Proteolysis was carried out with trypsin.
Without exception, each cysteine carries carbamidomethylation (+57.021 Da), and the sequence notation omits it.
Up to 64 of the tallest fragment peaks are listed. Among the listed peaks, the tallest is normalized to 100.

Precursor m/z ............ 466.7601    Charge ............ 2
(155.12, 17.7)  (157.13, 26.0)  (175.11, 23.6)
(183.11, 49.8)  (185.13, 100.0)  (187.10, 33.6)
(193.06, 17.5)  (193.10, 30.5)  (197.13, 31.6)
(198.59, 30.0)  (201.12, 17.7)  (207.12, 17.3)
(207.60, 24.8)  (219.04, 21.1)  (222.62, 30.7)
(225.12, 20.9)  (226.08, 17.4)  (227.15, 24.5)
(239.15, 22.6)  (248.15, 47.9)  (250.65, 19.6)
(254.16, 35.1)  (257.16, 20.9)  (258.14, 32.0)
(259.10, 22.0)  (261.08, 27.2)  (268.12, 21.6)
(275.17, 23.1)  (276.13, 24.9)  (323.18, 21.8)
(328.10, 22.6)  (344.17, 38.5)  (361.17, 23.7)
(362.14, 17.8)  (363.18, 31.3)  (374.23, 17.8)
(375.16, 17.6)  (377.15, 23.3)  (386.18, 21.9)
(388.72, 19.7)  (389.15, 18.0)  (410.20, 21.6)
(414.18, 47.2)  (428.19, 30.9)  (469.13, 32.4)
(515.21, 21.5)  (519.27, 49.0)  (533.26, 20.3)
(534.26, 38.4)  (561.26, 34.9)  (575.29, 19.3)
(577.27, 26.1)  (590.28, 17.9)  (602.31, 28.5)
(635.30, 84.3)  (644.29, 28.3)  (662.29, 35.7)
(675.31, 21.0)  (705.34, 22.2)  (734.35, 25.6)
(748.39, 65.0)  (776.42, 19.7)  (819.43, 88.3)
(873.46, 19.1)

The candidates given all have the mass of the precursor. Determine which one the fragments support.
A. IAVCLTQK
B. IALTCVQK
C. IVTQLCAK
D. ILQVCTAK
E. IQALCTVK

Answer B: IALTCVQK. In terms of matched b and y ions, the counts are 4 for A, 7 for B, 1 for C, 1 for D and 1 for E.

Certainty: firm
Peak annotations:
- y2, 275.17
- y3, 374.23
- y4, 534.26
- y5, 635.30
- y6, 748.39
- y7, 819.43
- b2, 185.13
- y2-H2O, 257.16
- y2-NH3, 258.14
- a2, 157.13
- internal LTC, 375.16